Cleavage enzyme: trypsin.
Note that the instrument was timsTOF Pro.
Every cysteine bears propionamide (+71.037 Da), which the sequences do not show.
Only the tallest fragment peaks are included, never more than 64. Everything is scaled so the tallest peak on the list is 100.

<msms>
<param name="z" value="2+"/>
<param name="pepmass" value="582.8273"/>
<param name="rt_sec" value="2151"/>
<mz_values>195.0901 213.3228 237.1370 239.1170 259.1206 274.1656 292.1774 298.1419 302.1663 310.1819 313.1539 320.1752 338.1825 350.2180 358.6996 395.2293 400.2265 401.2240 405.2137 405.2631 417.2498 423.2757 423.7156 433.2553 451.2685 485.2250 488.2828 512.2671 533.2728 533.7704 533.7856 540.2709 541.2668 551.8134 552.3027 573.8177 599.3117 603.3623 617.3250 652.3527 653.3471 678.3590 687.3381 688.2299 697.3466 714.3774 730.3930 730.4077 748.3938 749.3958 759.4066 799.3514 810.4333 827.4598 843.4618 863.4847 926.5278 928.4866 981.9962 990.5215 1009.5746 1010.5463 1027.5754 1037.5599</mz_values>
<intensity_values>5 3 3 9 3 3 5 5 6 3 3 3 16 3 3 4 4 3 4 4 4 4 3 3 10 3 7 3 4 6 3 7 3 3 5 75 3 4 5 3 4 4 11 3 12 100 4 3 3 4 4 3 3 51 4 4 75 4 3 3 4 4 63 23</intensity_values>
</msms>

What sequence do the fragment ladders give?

The precursor m/z of 582.8273 at charge 2+ translates to a neutral mass of 1163.640 Da.

y series from the C-terminal end, starting value H2O + H+ (19.018):
y 417.2498: +398.2320 = a gap of unknown composition
y 488.2828: +71.0330 = A
y 617.3250: +129.0422 = E
y 714.3774: +97.0524 = P
y 827.4598: +113.0824 = L/I
y 926.5278: +99.0680 = V
y 1027.5754: +101.0476 = T
Final y -> MH+: 137.07 = H

b series, read from the N-terminus, starting from a proton (1.007):
b2 239.1170: +238.1097 = maybe H + T; order not shown
b3 338.1825: +99.0655 = V
b4 451.2685: +113.0860 = L/I
b 748.3938: +297.1253 = a gap of unknown composition
b 990.5215: +242.1277 = maybe E + L/I, or K + N; order not shown
From the end of the b ladder to the whole peptide (MH+, less water): 156.12 = R

The steps fix HTVLPEA{242.1277}R, where a mass stands for residues that they leave open. Leu and Ile weigh the same, so both are written L.

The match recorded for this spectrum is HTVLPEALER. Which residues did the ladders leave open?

Gap 242.1277 -> LE (242.127)
Calculated mass 1163.630 Da; observed 1163.640 Da.

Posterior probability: 99%
Identified fragments:
b2	239.1170
PEA internal	298.1419
a3	310.1819
b3-H2O	320.1752
b3	338.1825
y3	417.2498
b4-H2O	433.2553
b4	451.2685
y4	488.2828
prec-H2O++	573.8177
y5-H2O	599.3117
y5	617.3250
y6-NH3	697.3466
y6	714.3774
b7-H2O	730.3930
b7	748.3938
y7-NH3	810.4333
y7	827.4598
b8-H2O	843.4618
y8	926.5278
b9	990.5215
y9-H2O	1009.5746
y9-NH3	1010.5463
y9	1027.5754